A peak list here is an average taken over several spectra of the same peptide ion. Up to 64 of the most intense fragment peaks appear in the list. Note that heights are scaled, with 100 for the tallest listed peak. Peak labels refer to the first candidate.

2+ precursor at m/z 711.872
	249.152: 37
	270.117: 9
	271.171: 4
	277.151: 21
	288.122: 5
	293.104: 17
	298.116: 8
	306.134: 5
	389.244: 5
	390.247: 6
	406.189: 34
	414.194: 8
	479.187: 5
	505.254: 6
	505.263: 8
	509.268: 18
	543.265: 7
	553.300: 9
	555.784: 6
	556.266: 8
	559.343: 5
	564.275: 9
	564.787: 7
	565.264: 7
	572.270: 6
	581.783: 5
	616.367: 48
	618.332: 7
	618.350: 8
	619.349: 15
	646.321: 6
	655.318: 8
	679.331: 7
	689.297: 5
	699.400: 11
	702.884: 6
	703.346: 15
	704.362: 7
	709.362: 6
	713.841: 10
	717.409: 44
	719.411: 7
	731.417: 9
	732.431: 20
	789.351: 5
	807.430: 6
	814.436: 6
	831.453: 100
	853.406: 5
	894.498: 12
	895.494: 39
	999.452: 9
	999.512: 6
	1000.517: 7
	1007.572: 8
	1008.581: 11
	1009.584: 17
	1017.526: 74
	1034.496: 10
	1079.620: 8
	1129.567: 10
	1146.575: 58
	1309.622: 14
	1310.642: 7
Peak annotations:
y8 831.453
y9 1017.526
y10 1146.575
y6 616.367
y7 717.409
a2 249.152
b3 406.189
b2 277.151
y9++ 509.268
internal-YE 293.104
parent-NH3++ 703.346
y11 1309.622
y7-H2O 699.400
b10-H2O 1129.567
b9 1034.496
y11++ 655.318
y10-H2O++ 564.787
y11 M+1 1310.642
y9-NH3 1000.517
y10-NH3++ 565.264
y11-H2O++ 646.321
y9-H2O 999.512
y8-NH3 814.436
internal-YEW 479.187
y5 559.343
y3 389.244
b6-H2O 789.351
Peptide: IYEWNTGGLLTR
Est. probability: 99%
Mods: none; Elemental formula: C65H99N17O19; Intensity explained: 64%; Residues whose order the peaks leave open: G8-L9, L10-R12

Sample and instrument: The analysed material came from Zea mays. Acquired with CID fragmentation.